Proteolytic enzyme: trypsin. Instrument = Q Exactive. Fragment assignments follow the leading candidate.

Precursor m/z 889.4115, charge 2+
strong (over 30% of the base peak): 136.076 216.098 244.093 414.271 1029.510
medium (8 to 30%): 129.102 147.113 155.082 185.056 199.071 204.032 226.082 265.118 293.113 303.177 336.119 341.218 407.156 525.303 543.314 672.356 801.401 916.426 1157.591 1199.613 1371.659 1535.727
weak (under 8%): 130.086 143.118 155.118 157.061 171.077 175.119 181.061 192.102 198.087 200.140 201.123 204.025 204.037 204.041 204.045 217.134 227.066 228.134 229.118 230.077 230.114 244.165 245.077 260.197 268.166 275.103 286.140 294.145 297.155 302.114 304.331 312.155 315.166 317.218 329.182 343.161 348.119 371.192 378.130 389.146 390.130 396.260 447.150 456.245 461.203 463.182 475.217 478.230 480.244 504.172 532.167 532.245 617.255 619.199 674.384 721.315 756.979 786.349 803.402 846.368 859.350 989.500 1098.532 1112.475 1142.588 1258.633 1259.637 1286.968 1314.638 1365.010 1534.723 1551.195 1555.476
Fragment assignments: 414.27 y4+ | 244.09 b2+ | 136.08 immonium Y | 216.10 a2+ | 1029.51 y9+ | 916.43 y8+ | 407.16 b3+ | 226.08 b2-H2O+ | 1371.66 y13+ | 1199.61 y11+ | 801.40 y7+ | 543.31 y5+ | 1535.73 y14+ isotope | 129.10 y1-H2O+ | 336.12 YGD internal | 265.12 EY-CO internal | 155.08 PG internal | 147.11 y1+ | 525.30 y5-H2O+ | 293.11 EY internal | 672.36 y6+ | 268.17 PGI internal | 1534.72 y14+ | 343.16 GDGL internal | 317.22 y3+ | 1314.64 y12+ | 1142.59 y10+ | 260.20 y2+ | 286.14 DGL internal | 390.13 b3-NH3+ | 130.09 y1-NH3+ | 229.12 ID internal | 396.26 y4-H2O+ | 230.08 GDG internal | 227.07 b2-NH3+ | 245.08 DE internal | 275.10 EY-H2O internal | 389.15 b3-H2O+ | 201.12 ID-CO internal | 447.15 b4-NH3+ | 619.20 b6-NH3+
Best hit: NEYGDGLIDEEEPGIK
P(correct): 99%
Calculated monoisotopic mass: 1776.8054 Da; Error: +1.7 ppm; Explained intensity: 71%; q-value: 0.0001